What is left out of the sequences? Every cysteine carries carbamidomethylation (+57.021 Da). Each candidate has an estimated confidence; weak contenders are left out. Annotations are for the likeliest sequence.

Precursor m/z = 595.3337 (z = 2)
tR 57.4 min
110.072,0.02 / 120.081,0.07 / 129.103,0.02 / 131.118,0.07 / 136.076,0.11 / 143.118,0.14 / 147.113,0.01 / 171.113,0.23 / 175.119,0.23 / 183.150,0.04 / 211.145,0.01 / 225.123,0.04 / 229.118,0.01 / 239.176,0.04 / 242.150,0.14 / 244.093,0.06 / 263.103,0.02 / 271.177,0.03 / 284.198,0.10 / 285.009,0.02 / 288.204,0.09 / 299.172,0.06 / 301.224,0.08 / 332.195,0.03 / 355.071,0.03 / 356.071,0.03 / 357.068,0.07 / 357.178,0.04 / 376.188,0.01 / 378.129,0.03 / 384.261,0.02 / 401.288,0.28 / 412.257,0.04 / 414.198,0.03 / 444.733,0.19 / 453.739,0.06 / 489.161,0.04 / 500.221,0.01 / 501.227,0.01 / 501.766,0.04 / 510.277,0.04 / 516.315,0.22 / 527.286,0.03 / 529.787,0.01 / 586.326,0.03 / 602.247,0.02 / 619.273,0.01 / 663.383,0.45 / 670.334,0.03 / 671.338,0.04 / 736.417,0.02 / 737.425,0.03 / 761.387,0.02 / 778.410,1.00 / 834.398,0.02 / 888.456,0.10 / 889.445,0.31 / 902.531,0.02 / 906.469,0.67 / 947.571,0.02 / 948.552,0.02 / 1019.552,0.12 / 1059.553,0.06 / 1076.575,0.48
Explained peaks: y1 +R 175.12, y2 +L 288.20, y3 +L 401.29, y4 +D 516.32, y5 +F 663.38, y5 2+ 332.20, y6 +D 778.41, y7 +Q 906.47, y7 2+ 453.74, y8 +L 1019.55, y8 2+ 510.28, y9 +G 1076.58, b2 +LG 171.11, b3 +L 284.20, b4 +Q 412.26, b5 +D 527.29, y2-NH3 271.18, y3-NH3 384.26, y6-NH3 761.39, y7-H2O 888.46, y7-NH3 889.45, y7-H2O 2+ 444.73, y8-NH3 2+ 501.77, y9-NH3 1059.55, y9-H2O 2+ 529.79, a2 143.12, prec-H2O 2+ 586.33, int DL 229.12, int LQ 242.15, int QD 244.09, int DF 263.10, int GLQ 299.17, int LQD 357.18, int FDL 376.19, int DFD 378.13, int GLQD 414.20, imm F 120.08
Best candidate: LGLQDFDLLR [toss-up]; else LGLQDFDLIR [toss-up]
Precursor neutral mass: 1188.653 Da

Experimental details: The sample material stems from Homo sapiens. How were the ions fragmented? By HCD.